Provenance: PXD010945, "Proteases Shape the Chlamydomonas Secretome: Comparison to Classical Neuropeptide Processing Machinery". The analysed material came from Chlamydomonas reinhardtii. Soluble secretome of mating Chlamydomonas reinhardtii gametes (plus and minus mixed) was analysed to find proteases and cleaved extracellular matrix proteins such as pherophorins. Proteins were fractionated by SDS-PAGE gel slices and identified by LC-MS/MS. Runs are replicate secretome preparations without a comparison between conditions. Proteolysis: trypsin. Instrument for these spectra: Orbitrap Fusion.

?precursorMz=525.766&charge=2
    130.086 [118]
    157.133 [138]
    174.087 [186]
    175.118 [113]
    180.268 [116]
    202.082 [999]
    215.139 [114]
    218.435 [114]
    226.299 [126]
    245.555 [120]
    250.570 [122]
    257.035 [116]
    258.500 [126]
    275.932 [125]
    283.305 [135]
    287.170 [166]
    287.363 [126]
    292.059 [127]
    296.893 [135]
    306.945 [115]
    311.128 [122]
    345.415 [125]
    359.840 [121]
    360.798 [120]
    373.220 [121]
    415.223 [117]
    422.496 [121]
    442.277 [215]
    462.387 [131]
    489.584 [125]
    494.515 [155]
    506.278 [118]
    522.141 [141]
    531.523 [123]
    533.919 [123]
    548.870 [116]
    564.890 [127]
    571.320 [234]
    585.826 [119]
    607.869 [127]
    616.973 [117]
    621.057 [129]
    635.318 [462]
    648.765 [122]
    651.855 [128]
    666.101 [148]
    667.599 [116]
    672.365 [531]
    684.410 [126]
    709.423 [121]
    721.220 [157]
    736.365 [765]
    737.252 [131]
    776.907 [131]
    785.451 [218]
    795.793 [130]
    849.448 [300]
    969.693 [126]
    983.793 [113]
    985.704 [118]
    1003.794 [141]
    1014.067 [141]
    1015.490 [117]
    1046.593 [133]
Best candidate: SNLTEALM[Oxidation]R
Estimated confidence: 99%
Mods: oxidation on M8; Formula: C42H75N13O16S; Monoisotopic mass: 1049.5175 Da; Intensity explained: 40%; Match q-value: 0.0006; Source protein: Uncharacterized protein (CHLRE_06g249750v5, A0A2K3DLW7); Position in protein: 565-573; Precursor neutral mass: 1049.517 Da; Order not shown by the fragments: S1-N2, A6-M8
Identified fragments: 174.087 -> a2; 175.118 -> y1; 202.082 -> b2; 287.170 -> a3; 442.277 -> y4-CH4SO; 506.278 -> y4; 571.320 -> y5-CH4SO; 635.318 -> y5; 672.365 -> y6-CH4SO; 736.365 -> y6; 785.451 -> y7-CH4SO; 849.448 -> y7